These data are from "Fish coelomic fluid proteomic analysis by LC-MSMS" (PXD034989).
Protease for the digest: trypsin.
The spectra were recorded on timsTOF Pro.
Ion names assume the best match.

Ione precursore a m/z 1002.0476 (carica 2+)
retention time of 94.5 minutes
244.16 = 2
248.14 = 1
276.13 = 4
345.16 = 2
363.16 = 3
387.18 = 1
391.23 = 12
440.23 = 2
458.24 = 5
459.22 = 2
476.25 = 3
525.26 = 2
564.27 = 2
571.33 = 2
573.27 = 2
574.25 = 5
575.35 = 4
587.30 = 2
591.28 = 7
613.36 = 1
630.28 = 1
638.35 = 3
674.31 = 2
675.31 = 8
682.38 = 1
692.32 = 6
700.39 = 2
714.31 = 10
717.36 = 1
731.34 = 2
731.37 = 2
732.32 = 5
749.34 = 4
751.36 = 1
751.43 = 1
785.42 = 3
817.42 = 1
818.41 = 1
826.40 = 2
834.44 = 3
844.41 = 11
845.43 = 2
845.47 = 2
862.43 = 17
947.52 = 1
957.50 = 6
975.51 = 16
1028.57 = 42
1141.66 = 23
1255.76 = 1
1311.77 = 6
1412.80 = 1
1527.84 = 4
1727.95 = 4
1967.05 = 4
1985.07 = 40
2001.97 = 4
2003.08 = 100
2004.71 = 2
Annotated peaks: 244.16 = y(2); 391.23 = y(3); 575.35 = y(5); 1028.57 = y(9); 1141.66 = y(10); 571.33 = y(10)²⁺; 1311.77 = y(12); 1412.80 = y(13); 1527.84 = y(14); 1727.95 = y(16); 276.13 = b(2); 363.16 = b(3); 476.25 = b(4); 591.28 = b(5); 692.32 = b(6); 749.34 = b(7); 862.43 = b(8); 975.51 = b(9); 345.16 = b(3)-H2O; 458.24 = b(4)-H2O; 459.22 = b(4)-NH3; 573.27 = b(5)-H2O; 574.25 = b(5)-NH3; 674.31 = b(6)-H2O; 731.34 = b(7)-H2O; 732.32 = b(7)-NH3; 957.50 = b(9)-H2O; 248.14 = a(2); 834.44 = a(8); 947.52 = a(9); 2003.08 = prec; 525.26 = internal PENIA; 638.35 = internal PENIAI
Peptide: QFSLDTGILPENIAIFPK
ID confidence: confident, 99%
Formula: C94H147N21O27 | Theoretical neutral mass: 2002.0775 Da | Precursor error: +1.6 ppm | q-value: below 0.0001 | Observed mass: 2002.081 Da | Residues the ladder does not order: Q1-F2, P10-I13, A14-I15, P17-K18